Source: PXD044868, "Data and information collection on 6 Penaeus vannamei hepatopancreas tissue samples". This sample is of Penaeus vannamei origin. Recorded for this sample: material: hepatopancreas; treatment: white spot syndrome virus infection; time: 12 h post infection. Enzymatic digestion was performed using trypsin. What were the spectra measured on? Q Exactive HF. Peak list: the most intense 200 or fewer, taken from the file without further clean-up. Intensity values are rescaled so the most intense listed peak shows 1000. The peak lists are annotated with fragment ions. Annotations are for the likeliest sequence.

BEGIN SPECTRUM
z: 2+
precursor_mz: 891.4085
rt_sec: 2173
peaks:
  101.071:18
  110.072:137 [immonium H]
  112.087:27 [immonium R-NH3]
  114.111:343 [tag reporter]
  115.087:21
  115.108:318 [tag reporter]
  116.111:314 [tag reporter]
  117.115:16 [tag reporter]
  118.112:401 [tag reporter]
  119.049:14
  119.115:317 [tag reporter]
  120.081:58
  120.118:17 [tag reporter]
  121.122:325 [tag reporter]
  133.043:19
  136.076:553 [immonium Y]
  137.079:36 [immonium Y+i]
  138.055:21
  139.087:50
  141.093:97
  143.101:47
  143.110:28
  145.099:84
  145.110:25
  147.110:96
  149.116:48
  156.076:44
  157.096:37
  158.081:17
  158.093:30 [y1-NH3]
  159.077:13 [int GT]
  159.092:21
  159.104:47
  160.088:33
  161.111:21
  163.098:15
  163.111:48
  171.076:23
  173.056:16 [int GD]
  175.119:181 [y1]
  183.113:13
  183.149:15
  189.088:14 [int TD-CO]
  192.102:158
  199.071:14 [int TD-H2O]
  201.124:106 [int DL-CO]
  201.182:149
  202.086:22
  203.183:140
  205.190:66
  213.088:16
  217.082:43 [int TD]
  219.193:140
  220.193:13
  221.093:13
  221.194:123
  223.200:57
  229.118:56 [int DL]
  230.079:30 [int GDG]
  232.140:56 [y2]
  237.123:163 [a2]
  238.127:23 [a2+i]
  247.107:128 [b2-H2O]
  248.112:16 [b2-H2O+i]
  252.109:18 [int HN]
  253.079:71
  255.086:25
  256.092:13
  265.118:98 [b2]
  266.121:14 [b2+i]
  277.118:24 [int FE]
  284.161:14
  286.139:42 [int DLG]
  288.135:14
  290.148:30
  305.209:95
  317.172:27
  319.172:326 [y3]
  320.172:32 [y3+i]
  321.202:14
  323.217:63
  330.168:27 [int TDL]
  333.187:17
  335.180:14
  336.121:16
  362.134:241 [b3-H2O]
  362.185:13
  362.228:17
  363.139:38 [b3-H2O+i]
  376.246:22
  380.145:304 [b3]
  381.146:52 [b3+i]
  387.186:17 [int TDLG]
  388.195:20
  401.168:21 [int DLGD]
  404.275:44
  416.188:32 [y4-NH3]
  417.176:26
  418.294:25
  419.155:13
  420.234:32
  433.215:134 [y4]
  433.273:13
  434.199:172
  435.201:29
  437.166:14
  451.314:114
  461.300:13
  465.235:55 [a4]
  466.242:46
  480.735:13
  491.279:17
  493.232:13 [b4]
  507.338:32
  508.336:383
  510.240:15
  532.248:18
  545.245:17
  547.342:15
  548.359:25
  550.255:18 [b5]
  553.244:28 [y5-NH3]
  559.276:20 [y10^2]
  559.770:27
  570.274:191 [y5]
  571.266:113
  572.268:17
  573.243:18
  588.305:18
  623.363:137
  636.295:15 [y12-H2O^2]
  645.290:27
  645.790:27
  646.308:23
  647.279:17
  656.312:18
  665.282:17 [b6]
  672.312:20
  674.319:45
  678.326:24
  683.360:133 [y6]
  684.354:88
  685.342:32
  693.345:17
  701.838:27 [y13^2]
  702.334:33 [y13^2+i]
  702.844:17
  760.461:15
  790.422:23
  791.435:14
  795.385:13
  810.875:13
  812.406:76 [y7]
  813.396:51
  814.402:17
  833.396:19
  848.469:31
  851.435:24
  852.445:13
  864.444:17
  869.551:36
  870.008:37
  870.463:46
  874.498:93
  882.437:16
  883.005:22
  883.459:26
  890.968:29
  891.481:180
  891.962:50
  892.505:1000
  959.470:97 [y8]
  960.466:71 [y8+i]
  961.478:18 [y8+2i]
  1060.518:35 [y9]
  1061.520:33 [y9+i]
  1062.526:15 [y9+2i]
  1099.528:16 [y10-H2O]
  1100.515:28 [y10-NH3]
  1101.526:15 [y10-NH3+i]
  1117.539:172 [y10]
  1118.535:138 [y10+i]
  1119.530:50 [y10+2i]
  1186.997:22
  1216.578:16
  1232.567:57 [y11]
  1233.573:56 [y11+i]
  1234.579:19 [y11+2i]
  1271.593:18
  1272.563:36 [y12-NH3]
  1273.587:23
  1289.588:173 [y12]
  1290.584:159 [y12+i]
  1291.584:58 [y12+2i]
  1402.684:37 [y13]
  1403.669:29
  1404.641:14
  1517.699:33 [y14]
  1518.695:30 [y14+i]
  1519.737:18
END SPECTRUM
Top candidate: YTDLGDGTFELHNSGR (very strong)
Molecular formula: C76H112N22O28
Cleavages seen: 14 of 15
Taxon: Penaeus vannamei
Measured neutral mass: 1780.802 Da
Order not fixed by the main ion series: Y1-T2